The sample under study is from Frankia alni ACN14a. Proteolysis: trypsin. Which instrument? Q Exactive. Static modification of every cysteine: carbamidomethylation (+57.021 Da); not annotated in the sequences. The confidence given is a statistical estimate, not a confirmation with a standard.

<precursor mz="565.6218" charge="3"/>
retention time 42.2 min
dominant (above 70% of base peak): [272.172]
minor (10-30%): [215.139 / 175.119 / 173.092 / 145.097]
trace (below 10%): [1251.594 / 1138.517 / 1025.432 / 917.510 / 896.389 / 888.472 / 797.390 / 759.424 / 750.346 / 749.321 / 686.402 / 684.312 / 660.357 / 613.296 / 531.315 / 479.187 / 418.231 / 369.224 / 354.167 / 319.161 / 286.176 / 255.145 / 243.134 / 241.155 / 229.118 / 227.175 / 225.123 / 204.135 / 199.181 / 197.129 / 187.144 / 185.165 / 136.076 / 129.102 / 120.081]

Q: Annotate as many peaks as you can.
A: y(1) +R at 175.119, y(2) +P at 272.172, y(5) +PED at 613.296, y(6) +H at 750.346, b(2) +TA at 173.092, b(3) +L at 286.176, y(2)-NH3 at 255.145, a(2) at 145.097, int LL-CO at 199.181, int LE-CO at 215.139, int LE-H2O at 225.123, int LL at 227.175, int LE at 243.134, int HPED at 479.187, F immonium at 120.081

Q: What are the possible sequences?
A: TALLEFAQAHPEDPR
Confidence: 99%
Could also be: none found

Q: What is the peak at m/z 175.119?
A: The ion observed at m/z 175.119 is y(1). It represents the last residue (R), charge 1+.

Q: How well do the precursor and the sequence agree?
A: The error is +0.7 ppm relative to the theoretical m/z of 565.6214.

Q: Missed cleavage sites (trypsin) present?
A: Missed sites: 0.

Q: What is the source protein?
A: Chaperone protein DnaJ (dnaJ, Q0RBC2), residues 374 to 388.